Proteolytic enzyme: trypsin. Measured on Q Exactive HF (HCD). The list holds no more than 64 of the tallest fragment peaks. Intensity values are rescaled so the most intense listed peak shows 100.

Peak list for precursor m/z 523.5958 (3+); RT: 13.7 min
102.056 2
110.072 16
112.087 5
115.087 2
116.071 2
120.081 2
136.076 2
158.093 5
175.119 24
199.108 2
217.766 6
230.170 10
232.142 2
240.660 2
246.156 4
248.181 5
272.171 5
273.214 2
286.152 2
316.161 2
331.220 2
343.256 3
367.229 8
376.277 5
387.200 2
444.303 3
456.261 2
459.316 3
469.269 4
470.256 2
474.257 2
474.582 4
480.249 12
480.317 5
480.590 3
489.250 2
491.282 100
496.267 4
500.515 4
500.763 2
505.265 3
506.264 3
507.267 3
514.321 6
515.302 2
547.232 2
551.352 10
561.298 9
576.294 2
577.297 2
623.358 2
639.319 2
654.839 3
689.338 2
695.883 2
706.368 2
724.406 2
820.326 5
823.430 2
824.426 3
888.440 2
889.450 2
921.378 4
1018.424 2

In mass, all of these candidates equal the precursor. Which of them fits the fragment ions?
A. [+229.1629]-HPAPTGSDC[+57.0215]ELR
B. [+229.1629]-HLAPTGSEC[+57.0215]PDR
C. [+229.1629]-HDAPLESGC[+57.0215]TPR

B

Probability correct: 0.99
Fragment ions:
175.12  y1
110.07  immonium H
230.17  intact tag
551.35  b3
367.23  b1
820.33  y7
112.09  immonium R-NH3
480.32  b2
158.09  y1-NH3
921.38  y8
102.06  immonium E
387.20  y3
1018.42  y9
547.23  y4
240.66  b2(2+)